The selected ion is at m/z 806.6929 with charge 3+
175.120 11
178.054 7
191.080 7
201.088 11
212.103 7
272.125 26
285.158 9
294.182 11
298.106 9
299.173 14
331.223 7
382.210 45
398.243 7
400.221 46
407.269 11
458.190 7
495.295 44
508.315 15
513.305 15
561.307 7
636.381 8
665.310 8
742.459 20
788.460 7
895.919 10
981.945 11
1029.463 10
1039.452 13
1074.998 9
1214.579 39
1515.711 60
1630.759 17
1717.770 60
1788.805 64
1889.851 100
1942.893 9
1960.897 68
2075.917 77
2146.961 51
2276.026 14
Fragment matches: 1889.851 (y18), 2075.917 (y20), 1960.897 (y19), 1788.805 (y17), 1717.770 (y16), 1515.711 (y14), 2146.961 (y21), 1214.579 (y11), 272.125 (b3), 2276.026 (y22), 175.120 (y1), 201.088 (int. AE), 1029.463 (y20-H2O^2+), 1942.893 (y19-H2O), 665.310 (y12^2+), 331.223 (y2), 458.190 (b5)
Ranked matches:
* AAEADATASDSVDEAAGPAEEERR, confident
Mods: none | Elemental formula: C95H152N30O44 | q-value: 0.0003 | Protein: DUF3710 domain-containing protein (SRIMR7_09885, A0ABY3YWY0) | Protein positions: 17-40 | Precursor neutral mass: 2417.057 Da

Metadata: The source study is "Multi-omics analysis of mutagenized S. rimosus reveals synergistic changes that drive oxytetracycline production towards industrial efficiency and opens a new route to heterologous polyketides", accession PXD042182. The sample was sourced from Streptomyces rimosus subsp. rimosus. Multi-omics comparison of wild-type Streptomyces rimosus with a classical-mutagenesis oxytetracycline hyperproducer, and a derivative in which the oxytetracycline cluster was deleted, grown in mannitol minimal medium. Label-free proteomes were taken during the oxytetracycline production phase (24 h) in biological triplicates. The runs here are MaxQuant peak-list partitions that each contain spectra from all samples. Sample details: material: cells. Proteins were cut into peptides with trypsin. Mass spectrometer: Q Exactive HF. Fragment peaks have been charge-reduced to 1+ wherever their charge could be determined.